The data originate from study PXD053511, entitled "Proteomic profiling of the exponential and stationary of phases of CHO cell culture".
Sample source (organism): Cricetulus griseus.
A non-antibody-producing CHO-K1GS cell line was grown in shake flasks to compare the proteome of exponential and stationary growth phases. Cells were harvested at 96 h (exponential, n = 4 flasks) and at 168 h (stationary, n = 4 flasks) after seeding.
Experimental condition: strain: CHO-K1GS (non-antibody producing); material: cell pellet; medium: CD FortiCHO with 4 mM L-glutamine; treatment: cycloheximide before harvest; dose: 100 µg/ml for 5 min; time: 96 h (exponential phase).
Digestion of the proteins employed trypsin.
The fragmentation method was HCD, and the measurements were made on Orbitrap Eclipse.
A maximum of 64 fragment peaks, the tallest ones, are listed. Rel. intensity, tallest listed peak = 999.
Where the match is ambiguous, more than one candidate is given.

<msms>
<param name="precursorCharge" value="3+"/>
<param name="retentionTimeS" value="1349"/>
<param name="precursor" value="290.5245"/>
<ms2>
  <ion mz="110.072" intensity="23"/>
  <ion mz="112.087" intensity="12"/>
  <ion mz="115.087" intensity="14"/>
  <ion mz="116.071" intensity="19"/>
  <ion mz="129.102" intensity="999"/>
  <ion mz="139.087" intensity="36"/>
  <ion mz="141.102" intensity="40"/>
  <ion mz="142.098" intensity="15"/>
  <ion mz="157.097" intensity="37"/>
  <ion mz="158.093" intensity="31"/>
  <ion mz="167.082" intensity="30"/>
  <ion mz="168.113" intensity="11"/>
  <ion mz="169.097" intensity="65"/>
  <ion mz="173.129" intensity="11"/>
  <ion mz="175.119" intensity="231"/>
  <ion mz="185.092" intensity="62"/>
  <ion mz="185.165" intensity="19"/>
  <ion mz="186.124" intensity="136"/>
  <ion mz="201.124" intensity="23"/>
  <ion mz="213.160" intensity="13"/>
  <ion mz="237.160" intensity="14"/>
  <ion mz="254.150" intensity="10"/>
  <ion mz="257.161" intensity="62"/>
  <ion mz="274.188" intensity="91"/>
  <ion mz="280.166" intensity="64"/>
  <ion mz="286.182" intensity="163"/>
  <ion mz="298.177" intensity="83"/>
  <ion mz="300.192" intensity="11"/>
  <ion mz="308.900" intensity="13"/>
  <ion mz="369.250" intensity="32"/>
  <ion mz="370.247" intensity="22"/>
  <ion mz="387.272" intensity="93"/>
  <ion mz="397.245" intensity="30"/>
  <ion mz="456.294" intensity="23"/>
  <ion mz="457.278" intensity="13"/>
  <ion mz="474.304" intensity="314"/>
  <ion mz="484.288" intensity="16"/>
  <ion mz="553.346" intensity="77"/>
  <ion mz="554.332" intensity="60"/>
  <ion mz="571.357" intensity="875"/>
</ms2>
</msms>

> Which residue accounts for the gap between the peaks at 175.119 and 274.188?
Gap: 99.069 | Match: valine (V) | Residue mass: 99.068

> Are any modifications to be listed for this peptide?
None to report.

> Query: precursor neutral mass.
From (m/z − 1.00728) × 3 we get 868.552 Da.

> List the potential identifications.
LGKPSLVR, 0.99

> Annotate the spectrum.
y1 +R: 175.119
y2 +V: 274.188
y3 +L: 387.272
y4 +S: 474.304
y5 +P: 571.357
y5²⁺: 286.182
y1-NH3: 158.093
y2-NH3: 257.161
y3-NH3: 370.247
y4-H2O: 456.294
y4-NH3: 457.278
y5-H2O: 553.346
y5-NH3: 554.332
b3-H2O²⁺: 141.102
internal PS-CO: 157.097
internal PS-H2O: 167.082
internal SL-CO: 173.129
internal PS: 185.092
internal LV-CO: 185.165
internal GK: 186.124
internal SL: 201.124
internal LV: 213.160
internal PSL-H2O: 280.166
internal PSL: 298.177
internal SLV: 300.192
internal PSLV: 397.245
R-NH3 immonium: 112.087

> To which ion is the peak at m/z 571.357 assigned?
m/z 571.357 is assigned as y5, that is, the last 5 residues (PSLVR), charge 1+.